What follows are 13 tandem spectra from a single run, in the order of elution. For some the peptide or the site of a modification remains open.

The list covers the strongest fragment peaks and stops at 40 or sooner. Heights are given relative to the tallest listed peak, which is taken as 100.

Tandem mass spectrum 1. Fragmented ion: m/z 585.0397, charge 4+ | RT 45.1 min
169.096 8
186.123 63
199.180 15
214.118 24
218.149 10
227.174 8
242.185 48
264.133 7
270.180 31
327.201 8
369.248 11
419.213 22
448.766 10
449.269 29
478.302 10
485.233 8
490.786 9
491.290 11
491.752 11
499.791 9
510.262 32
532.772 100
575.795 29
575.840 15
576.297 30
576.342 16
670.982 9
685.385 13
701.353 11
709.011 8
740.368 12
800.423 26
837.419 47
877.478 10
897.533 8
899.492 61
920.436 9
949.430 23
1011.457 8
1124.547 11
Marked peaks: 218.15: y2; 740.37: y6; 837.42: y7; 419.21: y7²⁺; 949.43: y16²⁺; 670.98: y17³⁺; 214.12: b2; 327.20: b3; 186.12: a2
Top candidate: NVIIWGNHSSTQYPDVNH(cam)AK, long shot, 30%; else NVIIWGNHSSTQYPD(cam)VNHAK, long shot, 10%; else something unlisted, toss-up, 60%
The fragments leave the site open.

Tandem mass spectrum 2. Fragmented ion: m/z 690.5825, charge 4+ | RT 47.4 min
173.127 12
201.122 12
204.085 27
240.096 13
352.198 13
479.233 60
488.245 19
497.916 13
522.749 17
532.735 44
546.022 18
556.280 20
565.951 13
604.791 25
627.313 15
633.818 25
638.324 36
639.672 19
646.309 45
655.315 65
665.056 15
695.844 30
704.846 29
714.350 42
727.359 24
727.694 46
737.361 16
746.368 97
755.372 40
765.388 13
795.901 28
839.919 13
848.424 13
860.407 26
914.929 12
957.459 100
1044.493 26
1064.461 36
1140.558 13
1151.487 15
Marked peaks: 1064.46: y11; 532.74: y11²⁺; 1151.49: y12; 604.79: b11²⁺; 655.32: b12²⁺; 704.85: b13²⁺; 755.37: b14²⁺; 848.42: b16²⁺; 565.95: b16³⁺; 727.69: b21³⁺; 646.31: b12-H2O²⁺; 695.84: b13-H2O²⁺; 746.37: b14-H2O²⁺; 795.90: b15-H2O²⁺; 839.92: b16-NH3²⁺; 173.13: int TV-CO; 201.12: int TV
Top candidate: TNHIGHTGYLNTVTVSP(ox)DGSLC(cam)ASGGK, long shot, 35%; else something unlisted, likely, 65%

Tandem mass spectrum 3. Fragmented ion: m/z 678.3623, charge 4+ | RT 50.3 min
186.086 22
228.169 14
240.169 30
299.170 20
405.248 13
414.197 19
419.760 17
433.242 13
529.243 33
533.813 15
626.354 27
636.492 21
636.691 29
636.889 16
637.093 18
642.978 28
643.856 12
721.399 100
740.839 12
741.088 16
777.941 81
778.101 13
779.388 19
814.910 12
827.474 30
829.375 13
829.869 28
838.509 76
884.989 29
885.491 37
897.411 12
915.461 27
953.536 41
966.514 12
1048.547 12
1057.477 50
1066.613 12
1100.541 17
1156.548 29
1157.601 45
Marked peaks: 1157.60: y10; 721.40: y13²⁺; 777.94: y14²⁺; 827.47: y15²⁺; 884.99: y16²⁺; 966.51: y17²⁺; 228.17: b2; 779.39: b6; 1057.48: b8; 529.24: b8²⁺; 1156.55: b9; 186.09: int NA; 885.49: y16²⁺+i
Top candidate: VKE(cam)TTYYDVLGVKPNATQEELKK, long shot, 30%; else something unlisted, likely, 70%

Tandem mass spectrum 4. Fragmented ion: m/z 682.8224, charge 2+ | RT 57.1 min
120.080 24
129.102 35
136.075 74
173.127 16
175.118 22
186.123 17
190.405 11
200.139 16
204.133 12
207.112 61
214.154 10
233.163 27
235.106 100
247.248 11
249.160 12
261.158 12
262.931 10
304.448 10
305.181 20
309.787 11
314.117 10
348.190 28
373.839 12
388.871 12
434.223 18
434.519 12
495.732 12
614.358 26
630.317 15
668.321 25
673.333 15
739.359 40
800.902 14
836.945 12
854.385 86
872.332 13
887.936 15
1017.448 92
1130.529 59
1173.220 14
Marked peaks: no ion series assigned
Top candidate: unknown

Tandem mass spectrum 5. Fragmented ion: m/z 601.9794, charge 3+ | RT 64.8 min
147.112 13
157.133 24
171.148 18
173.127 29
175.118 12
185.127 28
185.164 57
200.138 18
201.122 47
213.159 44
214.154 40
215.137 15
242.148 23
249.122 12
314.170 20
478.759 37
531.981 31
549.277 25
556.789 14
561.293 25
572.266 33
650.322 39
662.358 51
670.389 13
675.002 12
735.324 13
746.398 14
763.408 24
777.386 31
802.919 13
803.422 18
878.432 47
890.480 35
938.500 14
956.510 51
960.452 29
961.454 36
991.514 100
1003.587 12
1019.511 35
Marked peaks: 175.12: y1; 956.51: y8; 478.76: y8²⁺; 242.15: b2; 572.27: b5; 735.32: b6; 938.50: y8-H2O; 214.15: a2
Top candidate: (cam)-IAQSDYIPTQQDVLR, long shot, 30%; else something unlisted, likely, 70%

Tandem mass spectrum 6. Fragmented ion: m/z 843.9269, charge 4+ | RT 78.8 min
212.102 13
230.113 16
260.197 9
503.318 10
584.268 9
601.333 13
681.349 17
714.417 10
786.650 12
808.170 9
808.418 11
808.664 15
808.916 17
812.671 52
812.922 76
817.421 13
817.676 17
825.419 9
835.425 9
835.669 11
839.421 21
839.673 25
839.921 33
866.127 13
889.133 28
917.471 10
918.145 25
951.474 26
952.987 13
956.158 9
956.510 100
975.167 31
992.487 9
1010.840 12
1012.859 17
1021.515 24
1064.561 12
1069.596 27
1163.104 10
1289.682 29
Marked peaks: no ion series assigned
Top candidate: not identified

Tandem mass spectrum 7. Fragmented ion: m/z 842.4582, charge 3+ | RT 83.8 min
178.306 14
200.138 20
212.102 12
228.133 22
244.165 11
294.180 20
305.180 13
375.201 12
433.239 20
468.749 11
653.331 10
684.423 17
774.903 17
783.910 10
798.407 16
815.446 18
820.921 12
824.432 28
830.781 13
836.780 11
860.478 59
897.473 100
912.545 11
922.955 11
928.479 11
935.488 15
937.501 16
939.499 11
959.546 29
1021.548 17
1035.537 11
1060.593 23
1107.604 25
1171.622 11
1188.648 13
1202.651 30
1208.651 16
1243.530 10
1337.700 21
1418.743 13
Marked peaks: 305.18: y3; 433.24: y4; 860.48: y8; 959.55: y9; 1060.59: y10; 1188.65: y11; 1418.74: y13; 228.13: b2; 798.41: b7; 897.47: b8; 1107.60: b10; 1208.65: b11; 1337.70: b12; 783.91: b14²⁺; 1171.62: y11-NH3; 774.90: b14-H2O²⁺; 824.43: b15-H2O²⁺; 200.14: a2; 836.78: prec-NH3³⁺
Top candidate: (cam)-VALRGEDVPLTEQTVSQVLQSAK, toss-up, 55%; else something unlisted, toss-up, 45%

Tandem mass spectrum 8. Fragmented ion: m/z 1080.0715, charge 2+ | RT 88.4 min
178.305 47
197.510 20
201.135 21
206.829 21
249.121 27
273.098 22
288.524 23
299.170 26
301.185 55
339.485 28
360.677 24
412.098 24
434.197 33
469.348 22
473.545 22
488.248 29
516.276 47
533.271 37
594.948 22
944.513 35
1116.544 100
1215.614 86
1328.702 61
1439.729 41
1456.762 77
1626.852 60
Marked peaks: no ion series assigned
Top candidate: unknown

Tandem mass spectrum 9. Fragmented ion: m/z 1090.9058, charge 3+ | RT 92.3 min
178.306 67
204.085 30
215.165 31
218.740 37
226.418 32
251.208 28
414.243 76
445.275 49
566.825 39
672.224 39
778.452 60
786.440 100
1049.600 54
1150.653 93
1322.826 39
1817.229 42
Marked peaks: 445.28: y4; 786.44: y7; 414.24: b3; 778.45: b7; 1049.60: b10; 1150.65: b11; 566.83: b11-H2O²⁺
Top candidate: (cam)-RTVPPAVTGITFLSGGQSEEEASINLNAINK, toss-up, 40%; else something unlisted, toss-up, 60%

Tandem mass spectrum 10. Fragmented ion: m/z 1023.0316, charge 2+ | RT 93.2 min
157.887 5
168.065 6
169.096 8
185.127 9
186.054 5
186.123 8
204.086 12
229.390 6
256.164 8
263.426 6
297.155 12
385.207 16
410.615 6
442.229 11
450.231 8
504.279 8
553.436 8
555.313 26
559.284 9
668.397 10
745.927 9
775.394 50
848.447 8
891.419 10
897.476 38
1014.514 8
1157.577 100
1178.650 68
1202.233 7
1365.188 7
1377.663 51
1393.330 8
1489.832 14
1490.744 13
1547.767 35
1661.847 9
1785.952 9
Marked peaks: no ion series assigned
Top candidate: unassigned

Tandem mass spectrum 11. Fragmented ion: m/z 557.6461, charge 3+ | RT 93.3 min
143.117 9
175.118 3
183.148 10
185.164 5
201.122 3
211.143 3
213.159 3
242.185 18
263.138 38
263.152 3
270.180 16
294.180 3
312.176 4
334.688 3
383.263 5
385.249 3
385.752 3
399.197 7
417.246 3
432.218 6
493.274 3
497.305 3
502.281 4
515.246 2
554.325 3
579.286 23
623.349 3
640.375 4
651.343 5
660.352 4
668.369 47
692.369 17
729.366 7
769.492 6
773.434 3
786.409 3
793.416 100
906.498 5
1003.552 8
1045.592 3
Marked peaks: 175.12: y1; 432.22: y3; 579.29: y4; 692.37: y5; 793.42: y6; 906.50: y7; 1003.55: y8; 502.28: y8²⁺; 270.18: b2; 383.26: b3; 497.31: b4; 554.33: b5; 668.37: b6; 493.27: y8-H2O²⁺; 651.34: b6-NH3; 143.12: a1; 242.19: a2; 640.38: a6; 183.15: int PI-CO; 185.16: int VI-CO; 211.14: int PI; 213.16: int VI; 399.20: int INGN
Top candidate: (cam)-LVINGNPITIFQER, likely, 70%; else something unlisted, long shot, 30%

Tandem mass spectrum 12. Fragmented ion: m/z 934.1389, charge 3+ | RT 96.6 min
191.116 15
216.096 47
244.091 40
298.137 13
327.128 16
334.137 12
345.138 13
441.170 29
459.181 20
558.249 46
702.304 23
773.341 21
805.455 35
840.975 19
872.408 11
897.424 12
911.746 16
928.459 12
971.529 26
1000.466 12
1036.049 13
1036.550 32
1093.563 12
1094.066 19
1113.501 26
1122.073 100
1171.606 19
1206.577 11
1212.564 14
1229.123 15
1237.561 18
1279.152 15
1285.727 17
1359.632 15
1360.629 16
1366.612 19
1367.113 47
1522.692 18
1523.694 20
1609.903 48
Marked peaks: 1285.73: y11; 1609.90: y14; 805.46: y14²⁺; 840.98: y15²⁺; 971.53: y18²⁺; 1036.05: y19²⁺; 1093.56: y20²⁺; 1122.07: y21²⁺; 1171.61: y22²⁺; 1279.15: y24²⁺; 244.09: b2; 345.14: b3; 459.18: b4; 558.25: b5; 1000.47: b19²⁺; 327.13: b3-H2O; 441.17: b4-H2O; 216.10: a2; 928.46: prec-NH3³⁺; 1036.55: y19²⁺+i; 1094.07: y20²⁺+i
Top candidate: (cam)-DATNVGDEGGFAPNILENKEGLELLK, toss-up, 40%; else something unlisted, toss-up, 60%

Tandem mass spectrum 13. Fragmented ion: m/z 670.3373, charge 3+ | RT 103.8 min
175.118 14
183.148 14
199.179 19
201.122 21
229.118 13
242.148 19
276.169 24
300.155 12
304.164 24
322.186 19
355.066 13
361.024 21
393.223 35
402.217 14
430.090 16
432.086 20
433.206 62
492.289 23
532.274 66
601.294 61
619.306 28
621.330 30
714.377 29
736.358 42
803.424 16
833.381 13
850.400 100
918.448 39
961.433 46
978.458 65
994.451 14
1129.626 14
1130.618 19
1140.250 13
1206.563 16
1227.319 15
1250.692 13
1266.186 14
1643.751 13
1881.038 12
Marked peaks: 175.12: y1; 322.19: y2; 393.22: y3; 492.29: y4; 621.33: y5; 736.36: y6; 850.40: y7; 978.46: y8; 1206.56: y10; 304.16: b2; 433.21: b3; 532.27: b4; 619.31: b5; 803.42: b7; 918.45: b8; 833.38: y7-NH3; 961.43: y8-NH3; 601.29: b5-H2O; 714.38: b6-H2O; 276.17: a2; 201.12: int SL; 229.12: int EV; 242.15: int LQ; 300.16: int LAD
Top candidate: (cam)-VFEVSLADLQNDEVAFR, likely, 70%; else something unlisted, long shot, 30%

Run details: This sample is of Homo sapiens origin. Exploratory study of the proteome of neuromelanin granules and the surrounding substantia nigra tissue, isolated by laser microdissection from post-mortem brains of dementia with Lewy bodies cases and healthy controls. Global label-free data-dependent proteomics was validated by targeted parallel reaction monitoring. Cleavage enzyme: trypsin. The peptide ions were fragmented by HCD; the mass spectrometer was Orbitrap Fusion Lumos.